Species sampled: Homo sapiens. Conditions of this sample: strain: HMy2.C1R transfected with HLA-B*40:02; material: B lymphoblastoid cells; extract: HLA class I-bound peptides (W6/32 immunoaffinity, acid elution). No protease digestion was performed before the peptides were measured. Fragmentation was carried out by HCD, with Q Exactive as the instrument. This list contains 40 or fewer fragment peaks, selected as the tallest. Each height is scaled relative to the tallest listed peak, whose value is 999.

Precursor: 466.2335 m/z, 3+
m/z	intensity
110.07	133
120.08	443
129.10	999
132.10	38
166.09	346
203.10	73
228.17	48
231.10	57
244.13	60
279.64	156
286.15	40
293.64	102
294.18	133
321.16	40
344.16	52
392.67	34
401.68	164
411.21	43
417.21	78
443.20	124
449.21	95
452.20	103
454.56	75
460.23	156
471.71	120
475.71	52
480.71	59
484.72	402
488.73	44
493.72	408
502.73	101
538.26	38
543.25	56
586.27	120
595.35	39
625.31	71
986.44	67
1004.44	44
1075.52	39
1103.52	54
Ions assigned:
  120.08 imm F
  493.72 b8-H2O^2
  166.09 y1
  401.68 b6^2
  460.23 precursor-H2O^3
  110.07 imm H
  294.18 y2
  443.20 b7-H2O^2
  586.27 b4
  452.20 b7^2
  293.64 b4^2
  502.73 b8^2
  449.21 b3
  203.10 int TT
  986.44 b8-H2O
  543.25 b9-H2O^2
  1103.52 b9
  344.16 b5^2
  228.17 int VK
  1004.44 b8
  286.15 b2
  1075.52 a9
  595.35 y5
  392.67 b6-H2O^2
Assignment: REYHTDTTVKF
Reliability: 99%
Chemical formula: C62H93N17O20 | Calculated monoisotopic mass: 1395.6783 Da | Explained intensity: 56% | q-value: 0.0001 | Protein match: DNA topoisomerase 2-alpha (TOP2A, P11388) | Measured neutral mass: 1395.679 Da | Order taken from the database: R1-E2